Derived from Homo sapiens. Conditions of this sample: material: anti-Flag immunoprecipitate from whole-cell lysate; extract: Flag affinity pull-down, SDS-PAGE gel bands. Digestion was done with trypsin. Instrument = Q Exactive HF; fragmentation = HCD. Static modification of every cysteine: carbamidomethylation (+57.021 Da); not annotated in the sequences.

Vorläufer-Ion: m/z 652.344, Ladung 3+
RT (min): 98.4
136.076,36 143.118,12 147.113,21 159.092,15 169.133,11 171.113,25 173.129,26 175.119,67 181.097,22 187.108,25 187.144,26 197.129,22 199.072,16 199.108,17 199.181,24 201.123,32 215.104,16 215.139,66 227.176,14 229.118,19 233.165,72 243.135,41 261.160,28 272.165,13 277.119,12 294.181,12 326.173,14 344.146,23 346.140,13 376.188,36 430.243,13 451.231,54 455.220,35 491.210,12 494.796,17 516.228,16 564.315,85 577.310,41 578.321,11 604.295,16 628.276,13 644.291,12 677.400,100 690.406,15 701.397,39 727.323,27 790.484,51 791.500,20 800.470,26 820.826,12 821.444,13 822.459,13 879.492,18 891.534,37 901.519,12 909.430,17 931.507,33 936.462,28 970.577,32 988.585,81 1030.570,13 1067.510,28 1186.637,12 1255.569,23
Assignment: FIDVEFSEPTIILFER
Confidence in the match: 99%
PTMs: none
Monoisotopic mass: 1954.0088 Da
Share of listed intensity explained: 40%
From protein: Beta/gamma crystallin domain-containing protein 1 (CRYBG1, Q9Y4K1)
Taxon: Homo sapiens
Measured neutral mass: 1954.010 Da
Order not shown by the fragments: F1-I2, V4-E5, F6-E8, F14-E15
Peaks accounted for:
136.076,36[?] 143.118,12[?] 147.113,21[?] 159.092,15[?] 169.133,11[?] 171.113,25[?] 173.129,26[?] 175.119,67[y1] 181.097,22[?] 187.108,25[?] 187.144,26[?] 197.129,22[?] 199.072,16[?] 199.108,17[?] 199.181,24[?] 201.123,32[?] 215.104,16[?] 215.139,66[?] 227.176,14[?] 229.118,19[?] 233.165,72[a2] 243.135,41[?] 261.160,28[b2] 272.165,13[?] 277.119,12[?] 294.181,12[?] 326.173,14[?] 344.146,23[internal-DVE] 346.140,13[?] 376.188,36[b3] 430.243,13[?] 451.231,54[y3] 455.220,35[?] 491.210,12[?] 494.796,17[y8²⁺] 516.228,16[?] 564.315,85[y4] 577.310,41[?] 578.321,11[?] 604.295,16[b5] 628.276,13[?] 644.291,12[?] 677.400,100[y5] 690.406,15[?] 701.397,39[?] 727.323,27[?] 790.484,51[y6] 791.500,20[?] 800.470,26[?] 820.826,12[?] 821.444,13[?] 822.459,13[?] 879.492,18[?] 891.534,37[y7] 901.519,12[?] 909.430,17[?] 931.507,33[?] 936.462,28[?] 970.577,32[y8-H2O] 988.585,81[y8] 1030.570,13[?] 1067.510,28[?] 1186.637,12[?] 1255.569,23[?]